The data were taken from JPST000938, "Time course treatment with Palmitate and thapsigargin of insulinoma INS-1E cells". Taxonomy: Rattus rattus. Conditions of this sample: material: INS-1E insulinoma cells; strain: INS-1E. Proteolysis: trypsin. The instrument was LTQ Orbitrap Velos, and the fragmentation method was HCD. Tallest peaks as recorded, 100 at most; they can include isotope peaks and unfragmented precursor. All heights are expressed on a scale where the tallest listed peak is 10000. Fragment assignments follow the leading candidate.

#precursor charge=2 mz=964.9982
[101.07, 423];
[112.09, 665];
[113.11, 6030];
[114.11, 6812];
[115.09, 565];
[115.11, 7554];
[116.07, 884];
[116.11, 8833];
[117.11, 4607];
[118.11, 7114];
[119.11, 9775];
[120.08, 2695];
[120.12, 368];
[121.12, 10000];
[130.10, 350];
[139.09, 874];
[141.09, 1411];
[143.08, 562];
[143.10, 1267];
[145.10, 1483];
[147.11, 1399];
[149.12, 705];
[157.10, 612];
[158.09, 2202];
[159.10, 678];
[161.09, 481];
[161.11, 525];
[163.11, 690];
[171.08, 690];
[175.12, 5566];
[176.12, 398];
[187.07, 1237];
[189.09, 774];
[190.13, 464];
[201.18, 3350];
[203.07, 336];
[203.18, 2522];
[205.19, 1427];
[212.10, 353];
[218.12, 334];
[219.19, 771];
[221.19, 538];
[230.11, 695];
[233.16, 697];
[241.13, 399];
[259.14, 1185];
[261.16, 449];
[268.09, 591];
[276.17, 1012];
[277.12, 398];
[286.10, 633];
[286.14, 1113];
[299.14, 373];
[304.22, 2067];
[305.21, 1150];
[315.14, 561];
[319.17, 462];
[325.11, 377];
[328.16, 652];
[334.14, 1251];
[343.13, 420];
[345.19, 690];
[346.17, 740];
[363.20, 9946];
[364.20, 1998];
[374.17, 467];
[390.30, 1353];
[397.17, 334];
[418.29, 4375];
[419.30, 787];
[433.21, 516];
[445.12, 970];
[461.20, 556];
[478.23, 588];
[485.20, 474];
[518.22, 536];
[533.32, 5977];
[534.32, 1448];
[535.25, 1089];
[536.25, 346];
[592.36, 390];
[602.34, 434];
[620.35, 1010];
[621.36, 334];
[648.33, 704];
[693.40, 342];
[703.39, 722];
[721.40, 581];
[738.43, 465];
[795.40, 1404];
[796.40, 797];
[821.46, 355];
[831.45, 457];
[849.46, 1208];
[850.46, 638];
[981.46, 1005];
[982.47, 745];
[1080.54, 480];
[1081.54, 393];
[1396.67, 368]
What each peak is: 175.12 y1, 276.17 y2, 363.20 y3, 478.23 y4, 535.25 y5, 648.33 y6, 795.40 y7, 981.46 y9, 1080.54 y10, 1396.67 y13, 418.29 b1, 533.32 b2, 620.35 b3, 721.40 b4, 849.46 b5, 158.09 y1-NH3, 259.14 y2-NH3, 345.19 y3-H2O, 346.17 y3-NH3, 461.20 y4-NH3, 518.22 y5-NH3, 602.34 b3-H2O, 703.39 b4-H2O, 831.45 b5-H2O, 390.30 a1, 592.36 a3, 693.40 a4, 821.46 a5, 157.10 internal VG, 161.09 internal ST-CO, 171.08 internal ST-H2O, 187.07 internal GE, 189.09 internal ST, 203.07 internal DS, 212.10 internal TQ-H2O, 230.11 internal TQ, 233.16 internal FL-CO, 261.16 internal FL, 277.12 internal EF, 286.14 internal VGE, 334.14 internal GEF, 433.21 internal VGEF, 101.07 Q immonium, 112.09 R-NH3 immonium, 305.21 whole tag, 113.11 reporter ion, 114.11 reporter ion, 115.11 reporter ion, 116.11 reporter ion, 117.11 reporter ion, 118.11 reporter ion, 119.11 reporter ion, 120.12 reporter ion, 121.12 reporter ion, 176.12 y1 iso1, 364.20 y3 iso1, 419.30 b1 iso1, 534.32 b2 iso1, 536.25 y5 iso1, 621.36 b3 iso1, 796.40 y7 iso1, 850.46 b5 iso1, 982.47 y9 iso1, 1081.54 y10 iso1
Ranked matches:
  (itraq8)-LDSTQVGEFLGDSTR (confidence 0.99)
Elemental formula: C75[13C]7H133N22[15N]O30; Theoretical neutral mass: 1927.9794 Da; Precursor mass error: +1.3 ppm; Bond coverage: 13 of 14; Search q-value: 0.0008; Source protein: Brefeldin A-inhibited guanine nucleotide-exchange protein 2 (Arfgef2, Q7TSU1); Residues: 695-709; Order not fixed by the main ion series: G7-E8